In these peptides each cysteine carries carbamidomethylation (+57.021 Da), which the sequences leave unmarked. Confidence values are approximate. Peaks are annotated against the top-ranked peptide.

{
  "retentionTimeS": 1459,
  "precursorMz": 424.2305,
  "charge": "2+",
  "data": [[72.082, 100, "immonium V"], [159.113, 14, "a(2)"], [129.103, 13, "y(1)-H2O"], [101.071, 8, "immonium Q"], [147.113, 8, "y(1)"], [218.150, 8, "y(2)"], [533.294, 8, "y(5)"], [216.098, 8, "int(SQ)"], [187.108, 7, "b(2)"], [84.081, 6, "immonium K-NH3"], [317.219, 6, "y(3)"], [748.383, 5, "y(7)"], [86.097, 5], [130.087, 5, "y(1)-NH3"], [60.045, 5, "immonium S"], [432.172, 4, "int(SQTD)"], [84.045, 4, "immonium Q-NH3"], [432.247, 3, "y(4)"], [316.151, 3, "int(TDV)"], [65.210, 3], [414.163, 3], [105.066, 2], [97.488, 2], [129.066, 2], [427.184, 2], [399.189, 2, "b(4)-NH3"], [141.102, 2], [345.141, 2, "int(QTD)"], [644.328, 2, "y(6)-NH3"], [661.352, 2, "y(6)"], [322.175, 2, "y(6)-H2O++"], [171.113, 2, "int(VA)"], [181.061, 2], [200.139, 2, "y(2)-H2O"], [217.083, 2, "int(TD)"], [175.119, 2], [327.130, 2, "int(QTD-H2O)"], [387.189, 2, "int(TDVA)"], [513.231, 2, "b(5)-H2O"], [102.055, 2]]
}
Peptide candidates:
- VSQTDVAK - 99%
Formula: C35H62N10O14; Monoisotopic mass: 846.4447 Da; Explained intensity: 90%; Precursor neutral mass: 846.446 Da; Residues whose order the peaks leave open: none

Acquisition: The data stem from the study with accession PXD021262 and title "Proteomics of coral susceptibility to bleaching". Recorded for this sample: organism: Montipora capitata; material: coral tissue and skeletal matrix. Proteins were cut into peptides with trypsin. Data were collected with HCD fragmentation on Q Exactive.